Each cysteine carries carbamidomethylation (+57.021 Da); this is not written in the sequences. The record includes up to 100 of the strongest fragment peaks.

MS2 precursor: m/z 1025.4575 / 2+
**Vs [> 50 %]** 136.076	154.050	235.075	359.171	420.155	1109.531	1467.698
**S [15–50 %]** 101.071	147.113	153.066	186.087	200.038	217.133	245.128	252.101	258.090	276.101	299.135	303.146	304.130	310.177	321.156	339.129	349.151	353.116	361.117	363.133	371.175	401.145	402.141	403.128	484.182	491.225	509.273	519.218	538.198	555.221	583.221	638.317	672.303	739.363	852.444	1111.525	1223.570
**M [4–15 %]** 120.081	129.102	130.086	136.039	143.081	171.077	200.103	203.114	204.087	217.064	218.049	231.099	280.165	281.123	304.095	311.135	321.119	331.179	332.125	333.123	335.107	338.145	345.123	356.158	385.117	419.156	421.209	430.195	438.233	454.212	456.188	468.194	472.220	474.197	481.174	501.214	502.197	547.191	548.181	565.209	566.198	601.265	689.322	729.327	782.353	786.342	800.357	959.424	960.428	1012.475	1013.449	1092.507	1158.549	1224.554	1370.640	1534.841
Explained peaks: 1109.531 is y9+, 420.155 is b4+, 235.075 is b2+, 1467.698 is y12+, 359.171 is internal-PFN, 136.076 is Imm-Y, 555.221 is a5+, 509.273 is y4+, 739.363 is y6+, 349.151 is internal-QGY, 310.177 is y2+, 371.175 is internal-PCL, 101.071 is Imm-Q, 402.141 is b4-H2O+, 638.317 is y5+, 403.128 is b4-NH3+, 363.133 is b3+, 1223.570 is y10+, 672.303 is internal-PCLTEA, 299.135 is b3-CH4SO+, 852.444 is y7+, 147.113 is y1+, 583.221 is b5+, 519.218 is b5-CH4SO+, 601.265 is internal-PCLTE, 356.158 is b4-CH4SO+, 438.233 is y3+, 129.102 is y1-H2O+, 421.209 is y3-NH3+, 565.209 is b5-H2O+, 333.123 is internal-M[+15.9949]QG, 171.077 is b2-CH4SO+, 1370.640 is y11+, 130.086 is y1-NH3+, 217.064 is b2-H2O+, 345.123 is b3-H2O+, 120.081 is Imm-F, 1012.475 is y8+, 1092.507 is y9-NH3+, 472.220 is internal-PCLT, 566.198 is b5-NH3+, 430.195 is internal-TEAQ
Match: SM[+15.9949]QGYPFNPCLTEAQYK 99%
Elemental formula: C90H132N22O29S2
Precursor mass error: +1.6 ppm
Share of listed intensity explained: 57%
Neutral mass: 2048.900 Da
Order not shown by the fragments: S1-M2

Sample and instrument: Protein cleavage by trypsin. Fragment spectra were generated by HCD and measured on Q Exactive Plus.